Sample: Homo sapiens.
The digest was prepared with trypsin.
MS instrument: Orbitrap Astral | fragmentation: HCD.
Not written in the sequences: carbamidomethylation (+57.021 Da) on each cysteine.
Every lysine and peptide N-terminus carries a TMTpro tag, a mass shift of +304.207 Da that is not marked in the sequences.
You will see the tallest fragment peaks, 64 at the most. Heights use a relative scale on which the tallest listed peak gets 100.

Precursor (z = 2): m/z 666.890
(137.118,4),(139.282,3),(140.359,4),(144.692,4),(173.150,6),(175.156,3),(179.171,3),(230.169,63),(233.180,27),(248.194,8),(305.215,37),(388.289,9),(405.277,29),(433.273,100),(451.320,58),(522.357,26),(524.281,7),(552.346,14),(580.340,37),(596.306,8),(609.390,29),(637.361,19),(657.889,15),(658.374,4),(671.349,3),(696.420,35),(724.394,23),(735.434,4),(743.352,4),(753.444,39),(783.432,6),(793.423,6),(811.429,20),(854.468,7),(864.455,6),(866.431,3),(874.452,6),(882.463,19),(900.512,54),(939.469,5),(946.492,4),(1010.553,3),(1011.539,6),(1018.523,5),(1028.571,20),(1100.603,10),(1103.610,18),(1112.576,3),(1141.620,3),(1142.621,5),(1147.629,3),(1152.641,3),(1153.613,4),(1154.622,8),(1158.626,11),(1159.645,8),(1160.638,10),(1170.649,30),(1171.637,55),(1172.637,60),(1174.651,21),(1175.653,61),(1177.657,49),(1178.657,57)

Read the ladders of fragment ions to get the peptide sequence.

The precursor is at m/z 666.890, its charge is 2+, and its neutral mass is 1331.765 Da.

y series, reading in from the C-terminus, initial value water plus a proton (19.018):
y1 451.320: +432.302 = K(+304.21)
y2 522.357: +71.037 = A
y3 609.390: +87.033 = S
y4 696.420: +87.030 = S
y5 753.444: +57.024 = G
y6 900.512: +147.068 = F
Whole peptide (MH+) minus the last y ion: 432.26 = Q with the terminal +304.21

b series, N-terminal residue first, counted from a proton (1.007):
b1 433.273: +432.266 = Q with the terminal +304.21
b2 580.340: +147.067 = F
b3 637.361: +57.021 = G
b4 724.394: +87.033 = S
b5 811.429: +87.035 = S
b6 882.463: +71.034 = A
From the last b ion to the whole peptide (MH+ - H2O): 432.30 = K(+304.21)

This spectrum was matched to QFGSSAK, which has a computed mass of 1331.769 Da.

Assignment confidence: 0.99
Fragment ions: 305.215: whole tag; 405.277: a1; 433.273: b1; 451.320: y1; 522.357: y2; 552.346: a2; 580.340: b2; 609.390: y3; 637.361: b3; 657.889: precursor-H2O^2+; 658.374: precursor-NH3^2+; 696.420: y4; 724.394: b4; 735.434: y5-H2O; 753.444: y5; 783.432: a5; 793.423: b5-H2O; 811.429: b5; 854.468: a6; 864.455: b6-H2O; 882.463: b6; 900.512: y6